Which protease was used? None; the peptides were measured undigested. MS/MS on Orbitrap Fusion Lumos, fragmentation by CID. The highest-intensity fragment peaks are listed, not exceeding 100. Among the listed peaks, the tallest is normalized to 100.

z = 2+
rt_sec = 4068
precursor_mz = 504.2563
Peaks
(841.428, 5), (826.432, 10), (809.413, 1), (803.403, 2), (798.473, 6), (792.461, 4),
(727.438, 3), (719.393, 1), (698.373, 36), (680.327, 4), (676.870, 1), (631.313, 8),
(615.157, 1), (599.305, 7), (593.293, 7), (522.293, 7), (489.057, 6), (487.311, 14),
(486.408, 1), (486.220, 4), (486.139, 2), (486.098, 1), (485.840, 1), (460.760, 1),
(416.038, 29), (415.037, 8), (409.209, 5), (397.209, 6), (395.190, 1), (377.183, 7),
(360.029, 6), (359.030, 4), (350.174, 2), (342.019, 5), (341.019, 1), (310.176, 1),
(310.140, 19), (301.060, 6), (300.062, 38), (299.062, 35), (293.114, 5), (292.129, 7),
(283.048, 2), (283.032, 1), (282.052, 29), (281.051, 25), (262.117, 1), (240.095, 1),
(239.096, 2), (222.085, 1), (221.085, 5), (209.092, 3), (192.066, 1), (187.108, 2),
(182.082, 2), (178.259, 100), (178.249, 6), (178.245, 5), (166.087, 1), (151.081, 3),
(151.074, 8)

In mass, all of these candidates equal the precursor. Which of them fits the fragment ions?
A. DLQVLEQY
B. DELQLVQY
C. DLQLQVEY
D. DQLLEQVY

Choice B, DELQLVQY.

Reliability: 0.98
Annotation:
m/z 182.08: y1
m/z 292.13: y2-H2O
m/z 293.11: y2-NH3
m/z 310.14: y2
m/z 409.21: y3
m/z 486.22: b4
m/z 522.29: y4
m/z 599.31: b5
m/z 698.37: b6
m/z 809.41: b7-NH3
m/z 826.43: b7